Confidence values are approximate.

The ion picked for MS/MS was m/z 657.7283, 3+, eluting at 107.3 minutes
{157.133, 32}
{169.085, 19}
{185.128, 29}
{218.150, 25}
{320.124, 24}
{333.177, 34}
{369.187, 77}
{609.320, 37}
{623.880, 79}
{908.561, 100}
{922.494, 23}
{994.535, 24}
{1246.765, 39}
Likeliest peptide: ALEVQALPGALPAQLVRPK
How sure: 0.60
Other contenders: none
Measured neutral mass: 1970.163 Da
Matched peaks: a2 157.133, b2 185.128, y12++ 623.880, y8 908.561, y12 1246.765

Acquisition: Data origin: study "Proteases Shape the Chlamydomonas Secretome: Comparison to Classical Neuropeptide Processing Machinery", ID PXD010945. Organism of origin: Chlamydomonas reinhardtii. Recorded for this sample: material: soluble secretome of mating gametes; extract: SDS-PAGE gel slice, tryptic digest. Digestion of the proteins employed trypsin. Source instrument: Orbitrap Fusion.